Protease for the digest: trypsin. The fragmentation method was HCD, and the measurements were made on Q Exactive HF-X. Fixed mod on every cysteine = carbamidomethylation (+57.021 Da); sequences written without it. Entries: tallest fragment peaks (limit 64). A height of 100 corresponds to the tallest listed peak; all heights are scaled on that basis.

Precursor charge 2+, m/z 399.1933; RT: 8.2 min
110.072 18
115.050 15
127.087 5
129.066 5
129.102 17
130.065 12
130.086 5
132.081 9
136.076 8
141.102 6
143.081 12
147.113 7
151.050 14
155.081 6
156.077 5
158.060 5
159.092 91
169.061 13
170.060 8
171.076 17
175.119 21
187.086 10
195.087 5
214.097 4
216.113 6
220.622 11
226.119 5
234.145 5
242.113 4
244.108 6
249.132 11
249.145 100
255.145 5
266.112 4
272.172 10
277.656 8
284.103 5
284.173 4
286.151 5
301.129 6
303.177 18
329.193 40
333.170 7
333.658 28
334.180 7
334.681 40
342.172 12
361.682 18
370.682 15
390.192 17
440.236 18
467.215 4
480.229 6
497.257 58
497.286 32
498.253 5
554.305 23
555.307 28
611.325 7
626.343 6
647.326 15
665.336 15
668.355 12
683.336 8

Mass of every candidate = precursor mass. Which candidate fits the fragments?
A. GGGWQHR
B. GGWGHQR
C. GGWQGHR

GGWGHQR, candidate B. Ion types: b and y; matched: 6 for A, 10 for B and 8 for C.

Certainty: secure, 99%
Ions assigned:
* 110.072 = H immonium
* 115.050 = b2
* 159.092 = W immonium
* 175.119 = y1
* 249.132 = y4 2+
* 286.151 = y2-NH3
* 301.129 = b3
* 303.177 = y2
* 333.658 = y5-NH3 2+
* 342.172 = y5 2+
* 370.682 = y6 2+
* 390.192 = precursor-H2O 2+
* 440.236 = y3
* 480.229 = y4-NH3
* 497.257 = y4
* 683.336 = y5